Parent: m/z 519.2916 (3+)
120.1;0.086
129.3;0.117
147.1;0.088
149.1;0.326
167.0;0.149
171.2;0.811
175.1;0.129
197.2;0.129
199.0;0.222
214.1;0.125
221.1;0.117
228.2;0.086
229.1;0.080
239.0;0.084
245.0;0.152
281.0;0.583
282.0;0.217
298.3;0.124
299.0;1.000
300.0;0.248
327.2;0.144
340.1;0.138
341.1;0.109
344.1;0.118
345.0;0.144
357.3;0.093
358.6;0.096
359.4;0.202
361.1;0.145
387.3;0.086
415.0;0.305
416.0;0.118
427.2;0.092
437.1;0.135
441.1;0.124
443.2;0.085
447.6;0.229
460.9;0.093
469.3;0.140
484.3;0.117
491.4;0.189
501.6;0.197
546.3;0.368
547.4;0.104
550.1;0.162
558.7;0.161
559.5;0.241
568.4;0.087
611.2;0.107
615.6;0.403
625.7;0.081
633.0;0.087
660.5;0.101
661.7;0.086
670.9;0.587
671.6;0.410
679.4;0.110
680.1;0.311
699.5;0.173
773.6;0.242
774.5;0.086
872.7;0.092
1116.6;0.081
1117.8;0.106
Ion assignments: 171.2: a2 | 175.1: y1 | 199.0: b2 | 299.0: a3 | 327.2: b3 | 344.1: y2-NH3 | 361.1: y2 | 387.3: y6(2+) | 437.1: y7(2+) | 501.6: y8(2+) | 546.3: y4 | 547.4: y4 M+1 | 558.7: y9(2+) | 615.6: y10(2+) | 679.4: y11(2+) | 773.6: y6 | 774.5: y6 M+1 | 872.7: y7 | 1116.6: y9
ID: VVQLDEVNLGKWR
Estimated probability: 0.99
Theoretical neutral mass: 1554.8518 Da
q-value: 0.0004
Protein match: C4-dicarboxylate ABC transporter (dctP, A0A1S1P477)
Location: 299-311
Neutral mass: 1554.853 Da
Order taken from the database: N8-L9, G10-K11

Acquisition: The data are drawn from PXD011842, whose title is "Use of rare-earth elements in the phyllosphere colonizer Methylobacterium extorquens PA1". This sample is of Methylorubrum extorquens PA1 origin. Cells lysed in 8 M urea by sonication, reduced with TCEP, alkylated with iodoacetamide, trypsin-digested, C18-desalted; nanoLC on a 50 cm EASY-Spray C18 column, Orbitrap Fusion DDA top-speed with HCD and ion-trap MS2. Sample details: strain: PA1; material: bacterial cells. For digestion, trypsin was used. Note that the data were acquired on Orbitrap Fusion with HCD fragmentation. Fragments were measured at unit resolution, so match them within 0.5 m/z.